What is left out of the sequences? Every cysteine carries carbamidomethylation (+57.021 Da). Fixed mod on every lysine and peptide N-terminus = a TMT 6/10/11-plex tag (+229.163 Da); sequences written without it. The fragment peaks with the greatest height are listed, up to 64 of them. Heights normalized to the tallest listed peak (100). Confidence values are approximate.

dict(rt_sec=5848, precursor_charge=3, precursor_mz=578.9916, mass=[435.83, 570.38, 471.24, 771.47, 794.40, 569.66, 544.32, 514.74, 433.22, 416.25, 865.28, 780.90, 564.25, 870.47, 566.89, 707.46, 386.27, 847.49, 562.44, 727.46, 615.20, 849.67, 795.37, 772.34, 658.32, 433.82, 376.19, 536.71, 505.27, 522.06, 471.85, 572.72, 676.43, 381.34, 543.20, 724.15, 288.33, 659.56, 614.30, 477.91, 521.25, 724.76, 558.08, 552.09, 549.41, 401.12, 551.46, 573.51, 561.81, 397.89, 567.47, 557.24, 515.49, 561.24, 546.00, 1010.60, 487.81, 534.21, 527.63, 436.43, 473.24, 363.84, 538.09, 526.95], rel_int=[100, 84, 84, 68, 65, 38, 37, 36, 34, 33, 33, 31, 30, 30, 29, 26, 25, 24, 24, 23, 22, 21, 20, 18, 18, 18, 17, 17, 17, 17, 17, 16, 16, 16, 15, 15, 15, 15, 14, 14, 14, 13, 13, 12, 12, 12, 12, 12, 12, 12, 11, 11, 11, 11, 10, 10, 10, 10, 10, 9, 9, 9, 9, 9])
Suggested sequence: ELGELVASYQQLR, 0.99
Theoretical neutral mass: 1733.9515 Da
Precursor mass error: +0.9 ppm
Bonds covered: 9 of 12
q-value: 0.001
From protein: magnesium chelatase (chlH, B1X5K2)
Residues: 682-694
Stretches of unproven order: E1-E4
Fragment annotation: {"y2": 288.33, "y6^2": 397.89, "y3": 416.25, "y7^2": 433.22, "b6^2": 435.83, "b7^2": 471.24, "b8^2": 514.74, "y4": 544.32, "b4": 658.32, "y5": 707.46, "b5": 771.47, "b5+i": 772.34, "b12^2": 780.90, "y6": 794.40, "y6+i": 795.37, "b6": 870.47, "b8-18": 1010.60}

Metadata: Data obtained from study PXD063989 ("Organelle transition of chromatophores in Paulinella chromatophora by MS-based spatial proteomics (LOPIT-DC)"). The analysed material came from Paulinella chromatophora. Spatial proteomics (LOPIT-DC) of the amoeba Paulinella chromatophora to map protein localisation, including the recently acquired photosynthetic chromatophore organelle. Four independent cultures were lysed and fractionated by differential ultracentrifugation into 10 fractions plus whole cell lysate, which were TMT-labelled and pooled per replicate. Recorded for this sample: material: cells; channels: 10 differential centrifugation fractions plus whole cell lysate. The peptides come from proteins digested with trypsin. Spectra were recorded on Orbitrap Fusion Lumos using CID fragmentation. The fragment scans are low resolution (about ±0.5 m/z).